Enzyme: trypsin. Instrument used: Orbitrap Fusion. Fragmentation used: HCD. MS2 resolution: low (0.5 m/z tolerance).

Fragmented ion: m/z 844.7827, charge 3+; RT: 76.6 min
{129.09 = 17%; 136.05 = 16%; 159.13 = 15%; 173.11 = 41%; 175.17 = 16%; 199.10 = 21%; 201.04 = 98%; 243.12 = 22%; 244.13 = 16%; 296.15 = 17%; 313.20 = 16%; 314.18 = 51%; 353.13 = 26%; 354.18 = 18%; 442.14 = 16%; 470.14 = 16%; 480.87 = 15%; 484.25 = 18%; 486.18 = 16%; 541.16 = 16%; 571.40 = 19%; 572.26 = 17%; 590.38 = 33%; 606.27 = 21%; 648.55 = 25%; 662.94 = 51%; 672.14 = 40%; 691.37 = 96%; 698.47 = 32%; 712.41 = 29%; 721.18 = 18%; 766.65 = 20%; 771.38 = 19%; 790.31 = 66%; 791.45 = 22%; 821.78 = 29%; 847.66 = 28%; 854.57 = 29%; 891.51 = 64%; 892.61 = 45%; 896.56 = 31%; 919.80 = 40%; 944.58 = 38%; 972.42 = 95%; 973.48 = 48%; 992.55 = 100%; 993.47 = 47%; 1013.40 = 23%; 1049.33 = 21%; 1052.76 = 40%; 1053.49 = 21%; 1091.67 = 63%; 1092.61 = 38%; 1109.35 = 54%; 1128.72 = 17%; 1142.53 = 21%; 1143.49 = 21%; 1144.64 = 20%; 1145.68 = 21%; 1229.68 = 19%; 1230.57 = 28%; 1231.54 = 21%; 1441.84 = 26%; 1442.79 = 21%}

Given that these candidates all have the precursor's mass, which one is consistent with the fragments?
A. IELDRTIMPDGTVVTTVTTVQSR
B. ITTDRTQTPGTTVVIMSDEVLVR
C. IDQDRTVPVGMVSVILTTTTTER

Answer: A (IELDRTIMPDGTVVTTVTTVQSR). In terms of matched b and y ions, the counts are 17 for A, 5 for B and 4 for C.

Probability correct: 0.99
Interpreted peaks: y1 175.17 | b2 243.12 | b5 2+ 314.18 | y5 590.38 | b12-H2O 2+ 662.94 | b12 2+ 672.14 | y6 691.37 | b13-H2O 2+ 712.41 | b14 2+ 771.38 | y7 790.31 | y7 isotope 791.45 | b15 2+ 821.78 | y8 891.51 | y8 isotope 892.61 | a8 or y18-H2O 2+ 944.58 | b18 2+ or b8 972.42 | y9 992.55 | y9 isotope 993.47 | y10 1091.67 | y10 isotope 1092.61 | y21 2+ 1145.68 | b13 1441.84 | b13 isotope 1442.79